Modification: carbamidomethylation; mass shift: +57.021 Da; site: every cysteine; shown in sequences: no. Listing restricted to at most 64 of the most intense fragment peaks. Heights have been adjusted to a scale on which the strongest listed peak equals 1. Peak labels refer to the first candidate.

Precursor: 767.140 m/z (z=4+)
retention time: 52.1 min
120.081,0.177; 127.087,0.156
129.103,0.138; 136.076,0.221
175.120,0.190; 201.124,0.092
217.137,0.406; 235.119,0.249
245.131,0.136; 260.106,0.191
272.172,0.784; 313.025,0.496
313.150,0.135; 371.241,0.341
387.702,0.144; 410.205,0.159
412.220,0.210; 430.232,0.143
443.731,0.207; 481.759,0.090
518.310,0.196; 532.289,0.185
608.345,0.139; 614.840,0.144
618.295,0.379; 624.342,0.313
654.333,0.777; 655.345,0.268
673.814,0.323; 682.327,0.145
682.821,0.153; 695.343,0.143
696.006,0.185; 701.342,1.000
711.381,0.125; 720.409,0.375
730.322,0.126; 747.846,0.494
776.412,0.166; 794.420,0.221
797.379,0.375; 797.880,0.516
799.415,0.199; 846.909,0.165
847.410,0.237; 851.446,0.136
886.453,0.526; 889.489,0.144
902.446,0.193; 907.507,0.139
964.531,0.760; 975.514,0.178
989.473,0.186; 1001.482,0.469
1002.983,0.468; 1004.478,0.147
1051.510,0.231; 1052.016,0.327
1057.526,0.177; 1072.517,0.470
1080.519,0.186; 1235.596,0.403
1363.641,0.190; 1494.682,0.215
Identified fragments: 175.120 (y1 +R), 272.172 (y2 +P), 371.241 (y3 +V), 518.310 (y4 +F), 799.415 (y7 +GSH), 886.453 (y8 +S), 443.731 (y8++), 1001.482 (y9 +D), 1072.517 (y10 +A), 1235.596 (y11 +Y), 618.295 (y11++), 1363.641 (y12 +Q), 682.327 (y12++), 1494.682 (y13 +M), 747.846 (y13++), 797.379 (y14++ +V), 846.909 (y15++ +V), 1002.983 (y18++ +PSQ), 1051.510 (y19++ +P), 701.342 (y19+++), 245.131 (b2 +MI), 794.420 (b7), 907.507 (b8 +L), 964.531 (b9 +G), 673.814 (y12-NH3++), 776.412 (b7-H2O), 889.489 (b8-H2O), 217.137 (a2), 235.119 (internal-PH), 260.106 (internal-MQ), 313.150 (internal-PSQ), 410.205 (internal-PPSQ), 412.220 (internal-PSQV), 608.345 (internal-PPSQVV), 120.081 (F immonium), 136.076 (Y immonium), 797.880 (y14++ isotope), 847.410 (y15++ isotope), 1052.016 (y19++ isotope)
First choice: MIPHTLTLGPPSQVVMQYADSGSHFVPR
How sure: confident
Theoretical neutral mass: 3064.5263 Da; Intensity explained: 70%; Backbone bonds with an ion: 18 of 27; From protein: Ataxin-1 (ATXN1, P54253)

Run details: The sample material stems from Homo sapiens. The fragmentation method was HCD.